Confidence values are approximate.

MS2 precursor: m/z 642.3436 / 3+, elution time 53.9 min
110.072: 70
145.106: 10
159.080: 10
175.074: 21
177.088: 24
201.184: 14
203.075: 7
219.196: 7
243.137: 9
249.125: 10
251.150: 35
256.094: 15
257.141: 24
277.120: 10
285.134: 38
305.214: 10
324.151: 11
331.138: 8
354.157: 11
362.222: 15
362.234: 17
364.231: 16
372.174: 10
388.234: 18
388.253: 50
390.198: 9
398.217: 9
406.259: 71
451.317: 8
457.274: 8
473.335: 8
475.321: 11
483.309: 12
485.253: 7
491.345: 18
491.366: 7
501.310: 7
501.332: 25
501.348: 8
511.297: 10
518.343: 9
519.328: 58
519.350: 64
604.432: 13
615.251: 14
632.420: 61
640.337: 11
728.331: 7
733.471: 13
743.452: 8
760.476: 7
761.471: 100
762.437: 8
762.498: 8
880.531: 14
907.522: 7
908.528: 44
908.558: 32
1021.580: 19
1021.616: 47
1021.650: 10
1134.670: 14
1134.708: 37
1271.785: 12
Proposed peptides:
  [iTRAQ8plex]-TLIEFLLHFSQDSA (prob. 99%)
Chemical formula: C82[13C]7H137N20[15N]O26
Theoretical neutral mass: 1924.0249 Da
Precursor mass error: -8.3 ppm
Matched intensity: 57%
Cleavages seen: 9 of 13
Neutral mass: 1924.009 Da
Stretches of unproven order: F9-D12, S13-A14
Ions assigned:
m/z 177.088: y2
m/z 406.259: b1
m/z 519.350: b2
m/z 632.420: b3
m/z 761.471: b4
m/z 908.528: b5
m/z 1021.616: b6
m/z 1134.708: b7
m/z 1271.785: b8
m/z 501.332: b2-18
m/z 743.452: b4-18
m/z 491.345: a2
m/z 604.432: a3
m/z 733.471: a4
m/z 249.125: internal EF-28
m/z 251.150: internal LH
m/z 257.141: internal HF-28
m/z 277.120: internal EF
m/z 285.134: internal HF
m/z 398.217: internal LHF
m/z 485.253: internal LHFS
m/z 110.072: immonium H
m/z 305.214: intact tag

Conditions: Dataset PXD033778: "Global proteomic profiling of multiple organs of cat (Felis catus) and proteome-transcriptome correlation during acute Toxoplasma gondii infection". Species sampled: Felis catus. Sample details: time: 7 days post-infection. Digestion enzyme: trypsin. The data come from TripleTOF 5600.